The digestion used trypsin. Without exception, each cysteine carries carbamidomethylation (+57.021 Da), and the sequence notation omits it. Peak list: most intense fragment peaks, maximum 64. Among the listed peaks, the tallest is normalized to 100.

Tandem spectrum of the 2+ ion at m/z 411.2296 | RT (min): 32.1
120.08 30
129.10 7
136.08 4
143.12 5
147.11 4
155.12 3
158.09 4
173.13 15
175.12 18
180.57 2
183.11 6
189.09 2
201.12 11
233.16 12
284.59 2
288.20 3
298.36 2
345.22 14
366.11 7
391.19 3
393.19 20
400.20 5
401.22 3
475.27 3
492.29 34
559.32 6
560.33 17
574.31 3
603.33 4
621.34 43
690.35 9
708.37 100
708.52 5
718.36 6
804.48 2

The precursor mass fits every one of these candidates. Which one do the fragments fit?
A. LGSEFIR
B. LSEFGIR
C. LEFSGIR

B (LSEFGIR). Matches (b and y ions) = 3 for A, 7 for B and 4 for C.

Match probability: 0.99
Fragment annotation: 175.12 y1, 288.20 y2, 345.22 y3, 492.29 y4, 621.34 y5, 708.37 y6, 201.12 b2, 158.09 y1-NH3, 475.27 y4-NH3, 603.33 y5-H2O, 690.35 y6-H2O, 183.11 b2-H2O, 173.13 a2, 120.08 immonium F